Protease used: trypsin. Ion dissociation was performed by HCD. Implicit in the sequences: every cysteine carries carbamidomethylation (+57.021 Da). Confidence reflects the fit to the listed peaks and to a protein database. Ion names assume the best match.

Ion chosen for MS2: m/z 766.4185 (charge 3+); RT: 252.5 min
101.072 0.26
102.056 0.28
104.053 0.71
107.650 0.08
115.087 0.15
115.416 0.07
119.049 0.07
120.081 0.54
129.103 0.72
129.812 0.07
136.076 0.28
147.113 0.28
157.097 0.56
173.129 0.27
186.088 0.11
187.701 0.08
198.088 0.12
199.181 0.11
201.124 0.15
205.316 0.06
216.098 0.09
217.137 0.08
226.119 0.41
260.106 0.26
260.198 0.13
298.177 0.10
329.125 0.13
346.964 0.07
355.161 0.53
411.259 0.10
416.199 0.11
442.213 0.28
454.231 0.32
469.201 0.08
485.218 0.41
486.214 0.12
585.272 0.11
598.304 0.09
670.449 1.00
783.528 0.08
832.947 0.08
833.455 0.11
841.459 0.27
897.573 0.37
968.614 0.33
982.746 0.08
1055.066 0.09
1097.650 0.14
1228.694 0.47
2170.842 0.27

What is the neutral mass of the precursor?
Neutral mass: 2296.234 Da; formula: (m/z − 1.00728) × 3.

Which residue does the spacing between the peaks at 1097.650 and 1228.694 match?
They sit 131.044 apart, and that matches methionine (M) (residue mass 131.040).

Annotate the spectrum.
147.113 y1 +K, 260.198 y2 +L, 670.449 y6, 783.528 y7 +L, 897.573 y8 +N, 968.614 y9 +A, 1097.650 y10 +E, 1228.694 y11 +M, 841.459 y15++, 157.097 b1 +(+43.01)-L, 416.199 b3 +MQ, 832.947 y15-NH3++, 485.218 b4-H2O, 598.304 b5-H2O, 129.103 a1, 173.129 int. SL-CO, 186.088 int. AN, 198.088 int. QS-H2O, 201.124 int. SL, 216.098 int. QS, 226.119 int. PQ, 260.106 int. MQ, 298.177 int. SLP, 355.161 int. PQE, 411.259 int. LPSI, 454.231 int. PQEV, 585.272 int. PQEVM, 101.072 immonium Q, 102.056 immonium E, 104.053 immonium M, 833.455 y15-NH3++ iso1

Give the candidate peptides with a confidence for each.
(+43.01)-LMQSLPQEVMEANLPSILLK
Match confidence: confident, 99%

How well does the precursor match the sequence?
Error in ppm: +7.2 (calculated m/z 766.4130).

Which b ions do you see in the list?
b1 and b3.